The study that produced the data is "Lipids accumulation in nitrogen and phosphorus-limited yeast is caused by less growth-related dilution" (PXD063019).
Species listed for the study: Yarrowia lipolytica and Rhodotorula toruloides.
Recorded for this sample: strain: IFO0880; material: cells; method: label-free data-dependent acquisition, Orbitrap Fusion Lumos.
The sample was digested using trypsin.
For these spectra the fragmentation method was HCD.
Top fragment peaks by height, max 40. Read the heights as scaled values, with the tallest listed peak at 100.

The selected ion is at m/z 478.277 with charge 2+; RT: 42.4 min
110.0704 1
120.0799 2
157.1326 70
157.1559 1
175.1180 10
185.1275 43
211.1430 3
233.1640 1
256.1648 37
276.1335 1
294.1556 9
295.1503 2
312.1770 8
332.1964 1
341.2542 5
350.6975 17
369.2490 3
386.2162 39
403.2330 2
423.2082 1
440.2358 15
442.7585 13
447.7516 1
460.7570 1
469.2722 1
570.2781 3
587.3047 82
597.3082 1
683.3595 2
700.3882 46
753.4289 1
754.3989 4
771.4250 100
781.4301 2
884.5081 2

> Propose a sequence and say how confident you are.
1) ALAIFQHR [99%]

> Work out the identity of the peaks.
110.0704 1 immonium H
120.0799 2 immonium F
157.1326 70 a2
157.1559 1 n/a
175.1180 10 y1
185.1275 43 b2
211.1430 3 n/a
233.1640 1 n/a
256.1648 37 b3
276.1335 1 internal FQ
294.1556 9 y4^2
295.1503 2 y2-NH3
312.1770 8 y2
332.1964 1 internal AIF
341.2542 5 a4
350.6975 17 y5^2
369.2490 3 b4
386.2162 39 y6^2
403.2330 2 n/a
423.2082 1 y3-NH3
440.2358 15 y3
442.7585 13 y7^2
447.7516 1 n/a
460.7570 1 n/a
469.2722 1 prec-H2O^2
570.2781 3 y4-NH3
587.3047 82 y4
597.3082 1 n/a
683.3595 2 y5-NH3
700.3882 46 y5
753.4289 1 n/a
754.3989 4 y6-NH3
771.4250 100 y6
781.4301 2 b7
884.5081 2 y7

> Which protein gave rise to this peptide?
BY PROTMAP: gi|342321232|gb|EGU13166.1| ADP/ATP carrier receptor [Rhodotorula glutinis ATCC 204091] (FGENESH: predicted gene_9.508, A0A0K3CQ54, Rhodotorula toruloides), residues 498 to 505; number of other genes with the same peptide: 3.

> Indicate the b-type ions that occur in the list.
b2, b3, b4 and b7.

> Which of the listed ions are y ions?
y1, y2, y3, y4, y5, y6 and y7.

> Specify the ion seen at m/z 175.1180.
The signal at m/z 175.1180 corresponds to y1, namely the last residue (R), charge 1+.